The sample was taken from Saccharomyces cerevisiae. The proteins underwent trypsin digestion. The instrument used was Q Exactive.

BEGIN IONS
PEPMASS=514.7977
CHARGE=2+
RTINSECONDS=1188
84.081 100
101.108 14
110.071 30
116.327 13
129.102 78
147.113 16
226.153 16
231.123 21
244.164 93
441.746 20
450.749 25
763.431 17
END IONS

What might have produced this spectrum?
KHDKLYPK
Confidence: secure, 99%

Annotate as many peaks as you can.
- imm K-NH3, 84.081
- y(2), 244.164
- y(1)-H2O, 129.102
- imm H, 110.071
- y(7)²⁺, 450.749
- b(7)²⁺, 441.746
- y(6), 763.431
- y(1), 147.113
- y(2)-H2O, 226.153
- a(1), 101.108

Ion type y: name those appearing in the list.
y1, y2, y6 and y7.

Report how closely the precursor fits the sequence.
The theoretical value, m/z 514.7980, yields a relative error of -0.6 ppm.